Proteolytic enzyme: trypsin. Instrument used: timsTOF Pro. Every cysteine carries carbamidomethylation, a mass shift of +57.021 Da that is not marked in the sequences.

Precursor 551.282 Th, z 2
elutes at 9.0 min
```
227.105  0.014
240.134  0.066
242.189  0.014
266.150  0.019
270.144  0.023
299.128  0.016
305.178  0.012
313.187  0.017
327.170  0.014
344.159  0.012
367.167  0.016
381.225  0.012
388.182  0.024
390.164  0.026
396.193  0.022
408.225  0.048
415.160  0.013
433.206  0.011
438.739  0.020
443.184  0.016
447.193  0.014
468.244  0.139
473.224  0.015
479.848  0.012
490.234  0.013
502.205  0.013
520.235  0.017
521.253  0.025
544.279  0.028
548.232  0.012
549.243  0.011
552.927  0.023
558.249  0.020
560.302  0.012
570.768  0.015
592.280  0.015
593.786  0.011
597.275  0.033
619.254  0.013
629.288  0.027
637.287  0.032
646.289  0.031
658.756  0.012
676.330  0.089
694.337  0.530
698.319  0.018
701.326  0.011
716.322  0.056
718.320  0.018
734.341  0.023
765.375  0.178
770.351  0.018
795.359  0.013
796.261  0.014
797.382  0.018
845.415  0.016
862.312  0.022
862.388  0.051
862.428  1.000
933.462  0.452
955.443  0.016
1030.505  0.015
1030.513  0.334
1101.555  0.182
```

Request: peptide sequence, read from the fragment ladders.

Precursor: m/z 551.282; charge: 2+; neutral mass: 1100.549 Da.

y series from the C-terminal end, starting value H2O + H+ (19.018):
y? 305.178: +286.160 = unidentified residues
y? 468.244: +163.066 = Y
y? 694.337: +226.093 = maybe E + P; order not shown
y? 765.375: +71.038 = A
y? 862.428: +97.053 = P
y? 933.462: +71.034 = A
y? 1030.513: +97.051 = P
Intact peptide (MH+) less the final y ion: 71.04 = A

b ladder (N-terminus first), start = proton (1.007):
b? 240.134: +239.127 = unidentified residues
b? 408.225: +168.091 = maybe A + P; order not shown
b? 797.382: +389.157 = unidentified residues
b? 955.443: +158.061 = maybe A + S, or G + T; order not shown
From the last b ion to the whole peptide (MH+, less water): 128.10 = K

Together the steps give APAPA[226.093]Y[158.061]K, with each open stretch written as its mass.

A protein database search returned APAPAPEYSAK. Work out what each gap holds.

The gap of 226.093 is PE, calculated 226.095.
The gap of 158.061 is SA, calculated 158.069.
Peptide mass: 1100.550 Da (calculated).

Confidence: 99%
Annotated peaks: 862.43 y8; 694.34 y6; 933.46 y9; 1030.51 y10; 1101.56 prec; 765.38 y7; 468.24 y4; 676.33 y6-H2O; 240.13 b3; 408.23 b5; 390.16 internal PEY; 266.15 internal PAP; 797.38 b8; 955.44 b10; 305.18 y3; 548.23 internal PEYSA